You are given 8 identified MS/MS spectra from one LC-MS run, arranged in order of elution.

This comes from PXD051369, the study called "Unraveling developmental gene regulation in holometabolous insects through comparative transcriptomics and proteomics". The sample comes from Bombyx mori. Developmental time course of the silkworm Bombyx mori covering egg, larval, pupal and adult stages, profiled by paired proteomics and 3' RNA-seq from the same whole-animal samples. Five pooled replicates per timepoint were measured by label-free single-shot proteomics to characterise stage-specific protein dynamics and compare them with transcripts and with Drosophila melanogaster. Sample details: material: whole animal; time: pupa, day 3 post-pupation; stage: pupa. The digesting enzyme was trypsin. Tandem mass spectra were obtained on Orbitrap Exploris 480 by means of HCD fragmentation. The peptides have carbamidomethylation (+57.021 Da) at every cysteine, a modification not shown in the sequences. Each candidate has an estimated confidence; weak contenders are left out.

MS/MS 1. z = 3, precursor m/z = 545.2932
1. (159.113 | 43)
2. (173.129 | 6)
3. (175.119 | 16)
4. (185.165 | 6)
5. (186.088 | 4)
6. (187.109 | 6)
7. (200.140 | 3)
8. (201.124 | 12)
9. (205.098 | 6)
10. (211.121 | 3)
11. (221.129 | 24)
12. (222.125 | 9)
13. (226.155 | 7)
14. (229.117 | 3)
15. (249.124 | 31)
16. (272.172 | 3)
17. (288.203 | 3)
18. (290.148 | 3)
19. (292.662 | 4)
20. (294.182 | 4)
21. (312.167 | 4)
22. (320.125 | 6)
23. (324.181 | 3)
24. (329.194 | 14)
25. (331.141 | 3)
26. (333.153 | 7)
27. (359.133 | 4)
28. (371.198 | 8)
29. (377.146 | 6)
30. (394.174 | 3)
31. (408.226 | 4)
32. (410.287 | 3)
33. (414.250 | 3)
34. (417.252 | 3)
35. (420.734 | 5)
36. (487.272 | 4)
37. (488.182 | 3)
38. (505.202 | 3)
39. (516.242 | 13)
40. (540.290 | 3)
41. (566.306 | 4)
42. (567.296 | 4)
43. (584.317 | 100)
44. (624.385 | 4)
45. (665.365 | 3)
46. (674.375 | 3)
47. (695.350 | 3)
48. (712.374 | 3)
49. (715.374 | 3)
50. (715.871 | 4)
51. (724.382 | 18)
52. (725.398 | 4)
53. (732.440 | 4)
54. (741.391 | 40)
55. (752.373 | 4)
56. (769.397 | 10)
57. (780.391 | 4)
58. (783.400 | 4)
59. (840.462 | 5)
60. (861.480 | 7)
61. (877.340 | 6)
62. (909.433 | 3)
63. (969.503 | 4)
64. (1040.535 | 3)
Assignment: SVARPITEDEKNFK [confident]
Molecular formula: C71H116N20O24
Calculated mass: 1632.8471 Da
Precursor error: +6.5 ppm
Species: Bombyx mori
Residues whose order the peaks leave open: S1-V2, A3-R4, P5-I6, E10-K11, F13-K14
Peak assignments:
* 159.113 = a2
* 187.109 = b2
* 294.182 = y2
* 324.181 = y5-H2O 2+
* 408.226 = y3
* 414.250 = b4
* 624.385 = b6
* 665.365 = y5
* 715.374 = y12-H2O 2+
* 715.871 = y12-NH3 2+
* 724.382 = y12 2+
* 780.391 = y6
* 909.433 = y7
* 969.503 = b9
Likely co-fragmented peptide: GDFGQPGTPGR (2+, m/z 544.76): y1 175.119, b3 320.125, y3 329.194, b4 377.146, y6 584.317, y7 712.374, y8 769.397

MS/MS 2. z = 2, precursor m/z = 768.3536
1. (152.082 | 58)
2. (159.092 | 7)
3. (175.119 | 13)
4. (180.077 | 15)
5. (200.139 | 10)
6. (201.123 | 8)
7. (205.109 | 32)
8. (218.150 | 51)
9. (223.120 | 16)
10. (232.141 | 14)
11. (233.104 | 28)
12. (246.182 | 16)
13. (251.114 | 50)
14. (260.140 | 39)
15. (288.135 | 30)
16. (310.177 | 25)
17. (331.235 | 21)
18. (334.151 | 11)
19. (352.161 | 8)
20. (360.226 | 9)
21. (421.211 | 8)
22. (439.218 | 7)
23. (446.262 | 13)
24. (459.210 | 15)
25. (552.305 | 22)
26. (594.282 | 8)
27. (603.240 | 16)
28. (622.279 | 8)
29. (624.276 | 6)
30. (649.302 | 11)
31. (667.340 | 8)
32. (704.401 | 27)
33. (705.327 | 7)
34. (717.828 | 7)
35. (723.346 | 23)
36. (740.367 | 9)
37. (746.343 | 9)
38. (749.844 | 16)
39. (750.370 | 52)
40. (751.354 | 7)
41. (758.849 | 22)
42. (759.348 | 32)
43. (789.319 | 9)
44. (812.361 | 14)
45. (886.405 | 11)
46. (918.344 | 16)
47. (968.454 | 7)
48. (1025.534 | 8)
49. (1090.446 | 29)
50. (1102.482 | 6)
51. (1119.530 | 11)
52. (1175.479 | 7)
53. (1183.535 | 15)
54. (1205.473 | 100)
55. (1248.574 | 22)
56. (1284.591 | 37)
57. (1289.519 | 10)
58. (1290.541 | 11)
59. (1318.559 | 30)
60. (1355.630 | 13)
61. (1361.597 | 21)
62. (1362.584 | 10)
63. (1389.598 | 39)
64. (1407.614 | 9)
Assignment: TWESERGEDDLAK [confident]
Molecular formula: C64H98N18O26
Calculated mass: 1534.6900 Da
Precursor error: +1.7 ppm
Residues whose order the peaks leave open: S4-D9
Peak assignments:
* 159.092 = imm. W
* 200.139 = y2-H2O
* 201.123 = y2-NH3
* 218.150 = y2
* 260.140 = a2
* 288.135 = b2
* 331.235 = y3
* 446.262 = y4
* 603.240 = b10 2+
* 717.828 = y12 2+
* 759.348 = p-H2O 2+
* 1090.446 = b9
* 1119.530 = y10
* 1205.473 = b10
* 1248.574 = y11
* 1318.559 = b11
* 1361.597 = a12
* 1389.598 = b12

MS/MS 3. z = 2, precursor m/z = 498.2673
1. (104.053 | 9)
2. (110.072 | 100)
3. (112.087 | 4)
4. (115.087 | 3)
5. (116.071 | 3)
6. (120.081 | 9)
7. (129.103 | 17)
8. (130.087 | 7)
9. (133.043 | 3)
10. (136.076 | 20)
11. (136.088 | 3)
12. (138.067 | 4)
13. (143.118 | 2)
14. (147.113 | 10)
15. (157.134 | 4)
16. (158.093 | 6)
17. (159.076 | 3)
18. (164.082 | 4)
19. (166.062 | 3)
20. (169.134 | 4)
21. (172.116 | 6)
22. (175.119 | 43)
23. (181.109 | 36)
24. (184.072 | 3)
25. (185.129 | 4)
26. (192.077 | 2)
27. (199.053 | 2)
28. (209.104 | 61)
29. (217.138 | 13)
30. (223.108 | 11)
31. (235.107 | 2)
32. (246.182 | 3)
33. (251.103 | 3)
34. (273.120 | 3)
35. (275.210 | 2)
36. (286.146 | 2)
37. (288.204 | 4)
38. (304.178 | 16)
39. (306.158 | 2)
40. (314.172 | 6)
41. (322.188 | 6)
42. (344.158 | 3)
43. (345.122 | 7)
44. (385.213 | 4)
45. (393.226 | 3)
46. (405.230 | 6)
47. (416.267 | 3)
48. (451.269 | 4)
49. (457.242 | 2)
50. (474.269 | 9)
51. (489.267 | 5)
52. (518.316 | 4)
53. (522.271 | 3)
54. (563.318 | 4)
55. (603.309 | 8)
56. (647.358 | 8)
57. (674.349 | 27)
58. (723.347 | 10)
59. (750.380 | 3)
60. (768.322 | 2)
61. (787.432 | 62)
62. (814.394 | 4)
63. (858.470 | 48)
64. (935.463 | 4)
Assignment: HALAELADR [confident]
Molecular formula: C42H70N14O14
Calculated mass: 994.5196 Da
Precursor error: +0.5 ppm
Residues whose order the peaks leave open: L6-D8
Peak assignments:
* 110.072 = imm. H
* 112.087 = imm. R-NH3
* 157.134 = internal AL-CO
* 158.093 = y1-NH3
* 175.119 = y1
* 181.109 = a2
* 185.129 = internal AL
* 209.104 = b2
* 273.120 = y2-NH3
* 304.178 = b3-H2O
* 314.172 = internal LAE
* 322.188 = b3
* 344.158 = y3-NH3
* 385.213 = y7-H2O 2+
* 393.226 = b4
* 457.242 = y4-NH3
* 474.269 = y4
* 489.267 = p-H2O 2+
* 522.271 = b5
* 603.309 = y5
* 674.349 = y6
* 787.432 = y7
* 858.470 = y8

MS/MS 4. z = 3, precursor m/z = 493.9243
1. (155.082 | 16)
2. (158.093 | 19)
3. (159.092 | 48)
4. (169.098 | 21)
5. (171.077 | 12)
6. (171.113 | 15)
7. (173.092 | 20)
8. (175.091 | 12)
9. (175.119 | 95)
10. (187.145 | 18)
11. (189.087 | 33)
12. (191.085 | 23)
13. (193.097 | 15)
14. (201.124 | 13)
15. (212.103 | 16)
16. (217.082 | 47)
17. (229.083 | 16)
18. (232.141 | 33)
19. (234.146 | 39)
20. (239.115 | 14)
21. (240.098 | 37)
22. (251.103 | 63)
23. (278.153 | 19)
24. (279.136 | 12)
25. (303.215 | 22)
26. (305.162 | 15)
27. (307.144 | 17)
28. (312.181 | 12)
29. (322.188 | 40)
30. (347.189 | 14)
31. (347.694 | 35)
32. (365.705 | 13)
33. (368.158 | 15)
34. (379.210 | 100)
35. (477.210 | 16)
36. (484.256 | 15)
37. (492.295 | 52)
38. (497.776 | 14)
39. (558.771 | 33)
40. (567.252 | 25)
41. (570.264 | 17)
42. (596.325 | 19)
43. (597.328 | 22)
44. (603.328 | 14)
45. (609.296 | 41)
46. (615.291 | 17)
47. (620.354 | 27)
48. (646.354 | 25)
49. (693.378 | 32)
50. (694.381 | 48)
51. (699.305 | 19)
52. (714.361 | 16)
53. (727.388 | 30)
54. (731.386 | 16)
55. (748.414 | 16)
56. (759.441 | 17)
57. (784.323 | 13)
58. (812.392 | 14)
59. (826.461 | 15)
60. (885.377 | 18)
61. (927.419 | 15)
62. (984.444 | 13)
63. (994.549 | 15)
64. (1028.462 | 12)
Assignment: SEAPTPAVGASSLHR [fairly confident]
Molecular formula: C62H102N20O22
Calculated mass: 1478.7478 Da
Precursor error: +2.2 ppm
Residues whose order the peaks leave open: S1-E2, A3-T5, P6-A7, G9-L13
Peak assignments:
* 158.093 = y1-NH3
* 175.119 = y1
* 189.087 = a2
* 217.082 = b2
* 312.181 = y2
* 497.776 = y10 2+
* 727.388 = y7
* 826.461 = y8
* 994.549 = y10
Likely co-fragmented peptide: DYTATDLEEEHR (3+, m/z 493.55): y4 570.264, y5 699.305, y6 812.392, y7 927.419, y8 1028.462

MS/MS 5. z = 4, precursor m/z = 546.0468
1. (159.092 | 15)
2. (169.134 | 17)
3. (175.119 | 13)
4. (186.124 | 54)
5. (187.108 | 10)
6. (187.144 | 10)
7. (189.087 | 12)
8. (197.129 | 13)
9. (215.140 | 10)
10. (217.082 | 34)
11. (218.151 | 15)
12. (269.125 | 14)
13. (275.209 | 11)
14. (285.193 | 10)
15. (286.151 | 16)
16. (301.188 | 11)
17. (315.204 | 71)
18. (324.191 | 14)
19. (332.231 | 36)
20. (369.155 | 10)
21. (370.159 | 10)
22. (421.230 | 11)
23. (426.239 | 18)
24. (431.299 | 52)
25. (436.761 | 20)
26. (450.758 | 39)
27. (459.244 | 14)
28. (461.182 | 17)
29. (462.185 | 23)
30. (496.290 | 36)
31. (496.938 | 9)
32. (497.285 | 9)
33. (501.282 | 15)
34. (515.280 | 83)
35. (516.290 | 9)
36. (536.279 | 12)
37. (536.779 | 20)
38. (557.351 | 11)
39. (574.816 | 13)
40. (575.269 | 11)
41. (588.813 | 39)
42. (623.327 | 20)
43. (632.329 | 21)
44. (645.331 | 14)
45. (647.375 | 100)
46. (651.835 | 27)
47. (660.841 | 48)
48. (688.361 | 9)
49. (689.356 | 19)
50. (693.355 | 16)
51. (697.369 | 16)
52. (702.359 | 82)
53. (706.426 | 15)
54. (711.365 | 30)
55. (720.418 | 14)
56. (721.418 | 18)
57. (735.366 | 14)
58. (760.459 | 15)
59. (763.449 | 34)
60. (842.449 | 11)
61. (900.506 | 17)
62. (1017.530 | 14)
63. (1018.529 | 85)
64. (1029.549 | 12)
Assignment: ERPLPLGHEFSGTITDVGKK [confident]
Molecular formula: C97H157N27O30
Calculated mass: 2180.1590 Da
Precursor error: -0.4 ppm
Species: Bombyx mori
Residues whose order the peaks leave open: E1-R2, P3-L4, P5-L6, T15-D16
Peak assignments:
* 186.124 = internal GK
* 187.144 = internal TI-CO
* 189.087 = internal TD-CO
* 197.129 = internal TI-H2O
* 215.140 = internal TI
* 217.082 = internal TD
* 269.125 = b2-NH3
* 275.209 = y2
* 285.193 = internal VGK
* 286.151 = b2
* 315.204 = y3-NH3
* 324.191 = y6 2+
* 332.231 = y3
* 431.299 = y4
* 450.758 = b8 2+
* 496.290 = b4
* 515.280 = b9 2+
* 588.813 = b10 2+
* 623.327 = b11-H2O 2+
* 632.329 = b11 2+
* 647.375 = y6
* 651.835 = b12-H2O 2+
* 660.841 = b12 2+
* 702.359 = b13-H2O 2+
* 706.426 = b6
* 711.365 = b13 2+
* 760.459 = y7
* 763.449 = b7
* 900.506 = b8
* 1029.549 = b9

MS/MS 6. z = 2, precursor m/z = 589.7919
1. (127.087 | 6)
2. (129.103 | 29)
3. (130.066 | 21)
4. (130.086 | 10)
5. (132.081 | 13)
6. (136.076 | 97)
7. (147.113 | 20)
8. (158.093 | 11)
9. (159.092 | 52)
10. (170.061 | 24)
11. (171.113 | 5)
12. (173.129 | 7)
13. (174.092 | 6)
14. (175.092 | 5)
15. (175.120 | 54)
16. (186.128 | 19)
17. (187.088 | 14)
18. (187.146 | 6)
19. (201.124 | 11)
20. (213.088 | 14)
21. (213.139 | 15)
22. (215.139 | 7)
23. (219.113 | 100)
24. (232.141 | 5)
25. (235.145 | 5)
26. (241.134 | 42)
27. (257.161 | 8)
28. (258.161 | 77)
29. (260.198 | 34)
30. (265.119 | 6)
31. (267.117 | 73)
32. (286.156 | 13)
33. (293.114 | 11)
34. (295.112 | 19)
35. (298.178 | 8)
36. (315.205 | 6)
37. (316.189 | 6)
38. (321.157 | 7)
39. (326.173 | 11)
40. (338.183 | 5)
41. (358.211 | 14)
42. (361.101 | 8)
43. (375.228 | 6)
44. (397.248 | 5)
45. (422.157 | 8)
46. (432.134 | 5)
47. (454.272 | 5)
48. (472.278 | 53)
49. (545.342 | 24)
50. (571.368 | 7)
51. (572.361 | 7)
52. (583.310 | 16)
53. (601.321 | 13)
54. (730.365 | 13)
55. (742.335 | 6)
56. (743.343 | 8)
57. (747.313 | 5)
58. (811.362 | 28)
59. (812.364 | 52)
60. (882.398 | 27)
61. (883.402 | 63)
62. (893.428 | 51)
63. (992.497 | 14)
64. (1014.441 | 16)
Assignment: WVYEEPDLK [confident]
Molecular formula: C56H79N11O17
Calculated mass: 1177.5655 Da
Precursor error: +3.1 ppm
Species: Bombyx mori
Residues whose order the peaks leave open: none
Peak assignments:
* 129.103 = y1-H2O
* 130.086 = y1-NH3
* 136.076 = imm. Y
* 147.113 = y1
* 159.092 = imm. W
* 258.161 = a2
* 260.198 = y2
* 286.156 = b2
* 326.173 = internal PDL
* 375.228 = y3
* 422.157 = internal YEE
* 454.272 = y4-H2O
* 472.278 = y4
* 583.310 = y5-H2O
* 601.321 = y5
* 730.365 = y6
* 893.428 = y7
* 992.497 = y8

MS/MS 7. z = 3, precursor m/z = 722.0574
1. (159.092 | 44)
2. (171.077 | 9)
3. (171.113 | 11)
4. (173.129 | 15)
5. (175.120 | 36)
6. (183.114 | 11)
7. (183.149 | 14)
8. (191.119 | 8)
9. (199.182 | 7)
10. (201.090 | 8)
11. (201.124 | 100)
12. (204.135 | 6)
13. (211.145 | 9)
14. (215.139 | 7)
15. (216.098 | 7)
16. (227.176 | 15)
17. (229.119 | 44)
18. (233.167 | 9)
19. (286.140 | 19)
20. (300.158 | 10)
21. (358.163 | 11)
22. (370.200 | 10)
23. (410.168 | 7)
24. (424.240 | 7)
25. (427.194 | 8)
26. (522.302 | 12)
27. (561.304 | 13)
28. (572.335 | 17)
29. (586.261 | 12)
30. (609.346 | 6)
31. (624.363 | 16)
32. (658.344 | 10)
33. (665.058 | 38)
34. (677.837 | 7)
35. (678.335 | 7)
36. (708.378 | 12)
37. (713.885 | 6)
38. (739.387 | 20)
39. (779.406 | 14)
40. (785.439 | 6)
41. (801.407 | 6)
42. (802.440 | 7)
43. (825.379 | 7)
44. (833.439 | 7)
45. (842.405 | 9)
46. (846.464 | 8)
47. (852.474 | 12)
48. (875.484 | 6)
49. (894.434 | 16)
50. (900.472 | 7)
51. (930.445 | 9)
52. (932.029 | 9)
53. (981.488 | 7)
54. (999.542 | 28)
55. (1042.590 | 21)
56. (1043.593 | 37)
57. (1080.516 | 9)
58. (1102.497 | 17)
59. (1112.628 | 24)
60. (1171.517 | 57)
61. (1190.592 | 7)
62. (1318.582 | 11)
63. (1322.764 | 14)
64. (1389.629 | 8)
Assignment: ISTNPSAGNPIIFIDAGIHAR [fairly confident]
Molecular formula: C96H154N28O29
Calculated mass: 2163.1437 Da
Precursor error: +3.1 ppm
Species: Bombyx mori
Residues whose order the peaks leave open: I1-S2, T3-N9, P10-I11, A16-A20
Peak assignments:
* 173.129 = a2
* 175.120 = y1
* 183.114 = b2-H2O
* 201.124 = b2
* 216.098 = internal SAG
* 300.158 = internal IDA
* 370.200 = y7 2+
* 427.194 = internal PSAGN
* 624.363 = y6
* 739.387 = y7
* 825.379 = b9-NH3
* 842.405 = b9
* 852.474 = y8
* 999.542 = y9
* 1112.628 = y10
* 1322.764 = y12

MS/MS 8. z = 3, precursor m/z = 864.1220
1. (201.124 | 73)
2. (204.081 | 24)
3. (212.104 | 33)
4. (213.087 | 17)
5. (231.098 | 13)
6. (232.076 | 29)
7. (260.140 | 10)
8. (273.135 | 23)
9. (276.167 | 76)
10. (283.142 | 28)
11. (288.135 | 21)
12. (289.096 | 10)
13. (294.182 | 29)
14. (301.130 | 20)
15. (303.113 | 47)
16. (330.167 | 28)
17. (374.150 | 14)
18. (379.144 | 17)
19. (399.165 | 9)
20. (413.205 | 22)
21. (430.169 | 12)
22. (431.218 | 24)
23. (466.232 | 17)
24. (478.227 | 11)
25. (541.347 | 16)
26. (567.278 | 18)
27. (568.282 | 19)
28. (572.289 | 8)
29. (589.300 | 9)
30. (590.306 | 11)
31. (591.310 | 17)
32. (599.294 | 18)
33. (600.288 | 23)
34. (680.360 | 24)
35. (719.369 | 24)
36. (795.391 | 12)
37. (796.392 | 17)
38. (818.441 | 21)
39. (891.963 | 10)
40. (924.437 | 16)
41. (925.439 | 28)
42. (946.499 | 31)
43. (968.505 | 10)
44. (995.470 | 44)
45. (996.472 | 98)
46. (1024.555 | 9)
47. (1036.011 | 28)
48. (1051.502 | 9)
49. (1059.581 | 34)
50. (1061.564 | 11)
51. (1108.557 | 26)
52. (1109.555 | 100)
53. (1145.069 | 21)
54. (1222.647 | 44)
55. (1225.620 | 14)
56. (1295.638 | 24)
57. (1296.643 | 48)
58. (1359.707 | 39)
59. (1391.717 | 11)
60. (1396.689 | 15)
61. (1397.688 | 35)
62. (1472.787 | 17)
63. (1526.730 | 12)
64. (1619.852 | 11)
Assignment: NWELLSETLLSDKYDEIPVLGR [fairly confident]
Molecular formula: C117H184N28O38
Calculated mass: 2589.3326 Da
Precursor error: +4.5 ppm
Species: Bombyx mori
Residues whose order the peaks leave open: N1-W2, L5-L10, S11-K13, Y14-I17, P18-R22
Peak assignments:
* 273.135 = a2
* 301.130 = b2
* 430.169 = b3
* 541.347 = y5
* 1024.555 = y18 2+
* 1061.564 = y9
* 1391.717 = y12
Likely co-fragmented peptide: SLETWIAEDLTGDFK (2+, m/z 862.92): b2 201.124, y2 294.182, b3 330.167, y4 466.232, y5 567.278, y6 680.360, y7 795.391, y8 924.437, y9 995.470, y10 1108.557